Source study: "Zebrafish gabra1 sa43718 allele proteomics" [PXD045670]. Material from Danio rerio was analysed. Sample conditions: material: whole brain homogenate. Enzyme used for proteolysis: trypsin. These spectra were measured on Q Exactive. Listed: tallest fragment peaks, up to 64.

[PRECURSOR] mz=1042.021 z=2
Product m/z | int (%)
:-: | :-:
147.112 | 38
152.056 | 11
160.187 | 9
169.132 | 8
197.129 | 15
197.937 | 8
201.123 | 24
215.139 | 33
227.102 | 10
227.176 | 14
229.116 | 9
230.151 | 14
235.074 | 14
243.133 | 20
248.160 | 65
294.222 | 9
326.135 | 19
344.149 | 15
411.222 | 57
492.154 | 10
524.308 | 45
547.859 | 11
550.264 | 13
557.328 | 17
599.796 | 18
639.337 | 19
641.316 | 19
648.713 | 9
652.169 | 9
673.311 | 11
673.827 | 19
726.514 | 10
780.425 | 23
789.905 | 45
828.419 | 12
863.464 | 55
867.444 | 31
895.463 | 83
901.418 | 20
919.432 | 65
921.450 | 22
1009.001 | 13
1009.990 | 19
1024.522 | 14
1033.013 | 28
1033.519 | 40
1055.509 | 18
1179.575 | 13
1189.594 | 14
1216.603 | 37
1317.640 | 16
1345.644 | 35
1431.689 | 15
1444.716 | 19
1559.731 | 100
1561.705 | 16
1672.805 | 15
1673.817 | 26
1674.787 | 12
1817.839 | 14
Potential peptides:
1) EIFDSRGNPTVEVDLYTK (0.99)
Modified residues: none | Chemical formula: C92H143N23O32 | Calculated mass: 2082.0269 Da | Cleavages seen: 10 of 17 | Protein match: phosphopyruvate hydratase (eno1a, Q6IQP5) | Species: Danio rerio | Measured neutral mass: 2082.027 Da | Residues whose order the peaks leave open: E1-I2, F3-D4, S5-N8, P9-V11
Identified fragments:
1559.731  b14
919.432  b8
248.160  y2
411.222  y3
524.308  y4
789.905  y14^2+
1033.519  prec-17^2+
147.112  y1
1216.603  b11
1345.644  b12
215.139  a2
867.444  y7
1033.013  prec-18^2+
1673.817  b15 M+1
201.123  TV internal
243.133  b2
901.418  b8-18
641.316  PTVEVD internal
639.337  y5
1444.716  b13
599.796  b11-18^2+
1317.640  a12
1672.805  b15
1817.839  b16-18
230.151  y2-18
550.264  b10-18^2+
673.311  b12^2+
229.116  VE internal